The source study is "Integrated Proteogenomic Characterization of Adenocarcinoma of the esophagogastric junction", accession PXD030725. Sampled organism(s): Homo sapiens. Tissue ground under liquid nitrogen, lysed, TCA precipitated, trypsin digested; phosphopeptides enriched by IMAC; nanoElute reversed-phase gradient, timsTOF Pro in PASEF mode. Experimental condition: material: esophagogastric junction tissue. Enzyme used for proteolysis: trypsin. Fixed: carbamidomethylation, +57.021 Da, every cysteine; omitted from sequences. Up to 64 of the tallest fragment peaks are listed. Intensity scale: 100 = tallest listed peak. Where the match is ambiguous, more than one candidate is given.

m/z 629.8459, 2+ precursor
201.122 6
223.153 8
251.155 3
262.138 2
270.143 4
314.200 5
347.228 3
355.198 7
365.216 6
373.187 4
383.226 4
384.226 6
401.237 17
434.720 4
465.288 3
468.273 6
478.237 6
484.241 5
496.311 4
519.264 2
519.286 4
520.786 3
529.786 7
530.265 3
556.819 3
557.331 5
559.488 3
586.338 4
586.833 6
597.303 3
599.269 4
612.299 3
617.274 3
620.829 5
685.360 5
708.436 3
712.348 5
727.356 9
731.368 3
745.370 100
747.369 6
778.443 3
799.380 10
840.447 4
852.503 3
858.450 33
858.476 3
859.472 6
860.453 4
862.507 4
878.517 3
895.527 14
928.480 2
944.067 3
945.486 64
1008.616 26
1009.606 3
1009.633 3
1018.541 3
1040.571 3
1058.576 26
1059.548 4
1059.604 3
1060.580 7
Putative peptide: SLLSLPEKEDK
Reliability: 0.99
Mods: none | Mass error: -3.5 ppm | Intensity explained: 60% | Backbone bonds with an ion: 6 of 10 | From protein: Cell division cycle and apoptosis regulator protein 1 (CCAR1, Q8IX12) | Position in protein: 789-799 | Organism: Homo sapiens
What each peak is:
201.122 6 b2
223.153 8 ?
251.155 3 ?
262.138 2 y2
270.143 4 ?
314.200 5 b3
347.228 3 ?
355.198 7 internal PEK
365.216 6 ?
373.187 4 y6++
383.226 4 b4-H2O
384.226 6 ?
401.237 17 b4
434.720 4 ?
465.288 3 ?
468.273 6 ?
478.237 6 ?
484.241 5 internal PEKE
496.311 4 b5-H2O
519.264 2 ?
519.286 4 ?
520.786 3 y9-H2O++
529.786 7 y9++
530.265 3 ?
556.819 3 ?
557.331 5 ?
559.488 3 ?
586.338 4 y10++
586.833 6 ?
597.303 3 ?
599.269 4 ?
612.299 3 ?
617.274 3 ?
620.829 5 precursor-H2O++
685.360 5 ?
708.436 3 ?
712.348 5 ?
727.356 9 y6-H2O
731.368 3 ?
745.370 100 y6
747.369 6 ?
778.443 3 ?
799.380 10 ?
840.447 4 y7-H2O
852.503 3 ?
858.450 33 y7
858.476 3 ?
859.472 6 ?
860.453 4 ?
862.507 4 ?
878.517 3 ?
895.527 14 ?
928.480 2 ?
944.067 3 ?
945.486 64 y8
1008.616 26 ?
1009.606 3 ?
1009.633 3 ?
1018.541 3 ?
1040.571 3 y9-H2O
1058.576 26 y9
1059.548 4 ?
1059.604 3 ?
1060.580 7 ?